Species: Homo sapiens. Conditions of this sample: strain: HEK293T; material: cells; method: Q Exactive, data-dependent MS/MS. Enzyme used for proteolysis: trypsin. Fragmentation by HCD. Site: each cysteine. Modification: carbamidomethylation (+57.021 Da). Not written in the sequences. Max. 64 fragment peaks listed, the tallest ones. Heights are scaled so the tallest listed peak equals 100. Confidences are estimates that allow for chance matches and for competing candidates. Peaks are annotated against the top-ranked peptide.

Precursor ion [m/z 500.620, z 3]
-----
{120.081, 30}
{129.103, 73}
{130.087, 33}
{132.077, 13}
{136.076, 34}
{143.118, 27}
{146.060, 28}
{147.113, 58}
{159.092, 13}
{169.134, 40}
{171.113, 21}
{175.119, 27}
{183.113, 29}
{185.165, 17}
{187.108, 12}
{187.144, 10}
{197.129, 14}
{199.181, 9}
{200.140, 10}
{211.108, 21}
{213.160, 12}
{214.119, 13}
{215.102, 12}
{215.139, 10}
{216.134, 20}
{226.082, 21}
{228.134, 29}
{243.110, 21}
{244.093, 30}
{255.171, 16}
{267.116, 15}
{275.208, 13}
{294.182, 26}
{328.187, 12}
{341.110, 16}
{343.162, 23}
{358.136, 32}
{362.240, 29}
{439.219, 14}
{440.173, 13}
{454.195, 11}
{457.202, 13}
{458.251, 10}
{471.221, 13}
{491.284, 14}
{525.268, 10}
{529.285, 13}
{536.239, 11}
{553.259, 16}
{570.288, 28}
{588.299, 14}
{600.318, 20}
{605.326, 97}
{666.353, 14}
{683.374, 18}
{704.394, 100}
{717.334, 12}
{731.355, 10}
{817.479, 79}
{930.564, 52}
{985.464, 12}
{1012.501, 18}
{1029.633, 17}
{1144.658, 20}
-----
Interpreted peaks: y_1 (147.113), y_2 (275.208), y_3 (362.240), y_4 (491.284), y_5 (605.326), y_6 (704.394), y_7 (817.479), y_8 (930.564), y_9 (1029.633), y_10 (1144.658), b_2 (228.134), b_4 (471.221), b_5 (570.288), b_6 (683.374), y_1-18 (129.103), y_1-17 (130.087), y_5-17 (588.299), b_2-17 (211.108), b_4-17 (454.195), b_5-17 (553.259), b_6-17 (666.353), a_2 (200.140), VL-28 internal (185.165), DV-28 internal (187.108), VL internal (213.160), VN internal (214.119), DV internal (215.102), SK internal (216.134), NQ internal (243.110), QD internal (244.093), DVL internal (328.187), QDV internal (343.162), NQD internal (358.136), NQDV internal (457.202)
Best hit: LNQDVLLVNESKK
Probability correct: 0.99
Modified residues: none | Monoisotopic mass: 1498.8355 Da | From protein: BLOC-2 complex member HPS5 (HPS5, Q9UPZ3) | Protein positions: 669-681 | Taxon: Homo sapiens